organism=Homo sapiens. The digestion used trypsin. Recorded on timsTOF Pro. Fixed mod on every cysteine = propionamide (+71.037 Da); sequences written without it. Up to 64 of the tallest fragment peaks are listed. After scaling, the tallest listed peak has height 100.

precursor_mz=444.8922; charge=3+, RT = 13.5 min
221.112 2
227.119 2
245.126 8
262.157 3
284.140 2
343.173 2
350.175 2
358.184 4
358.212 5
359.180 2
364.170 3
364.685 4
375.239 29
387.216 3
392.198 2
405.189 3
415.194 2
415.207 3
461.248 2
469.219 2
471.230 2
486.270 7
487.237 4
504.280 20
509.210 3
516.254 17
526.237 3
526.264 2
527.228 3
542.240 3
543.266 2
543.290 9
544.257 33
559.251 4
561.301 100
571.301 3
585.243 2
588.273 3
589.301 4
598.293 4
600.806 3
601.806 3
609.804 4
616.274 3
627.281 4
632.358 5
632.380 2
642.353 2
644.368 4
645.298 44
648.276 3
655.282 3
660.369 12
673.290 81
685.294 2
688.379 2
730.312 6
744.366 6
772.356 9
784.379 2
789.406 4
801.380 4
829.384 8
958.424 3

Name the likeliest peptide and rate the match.
GGSRGEEVGELSR
Assignment confidence: 99%

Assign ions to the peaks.
375.239 y3; 504.280 y4; 561.301 y5; 660.369 y6; 789.406 y7; 609.804 y11(2+); 358.184 b4; 415.207 b5; 544.257 b6; 673.290 b7; 772.356 b8; 829.384 b9; 415.194 b9(2+); 958.424 b10; 245.126 y2-NH3; 358.212 y3-NH3; 486.270 y4-H2O; 543.290 y5-H2O; 642.353 y6-H2O; 600.806 y11-H2O(2+); 526.237 b6-H2O; 527.228 b6-NH3; 655.282 b7-H2O; 516.254 a6; 645.298 a7; 744.366 a8; 343.173 internal-RGE

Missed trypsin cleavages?
1, on the C-terminal side of R4.

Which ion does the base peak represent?
The ion at m/z 561.301 is y5, corresponding to the last 5 residues (GELSR), charge 1+.

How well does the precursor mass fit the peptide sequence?
The calculated m/z is 444.8883, so the error is +8.9 ppm.

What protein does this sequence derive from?
2',3'-cyclic-nucleotide 3'-phosphodiesterase (CNP, P09543), residues 357 to 369.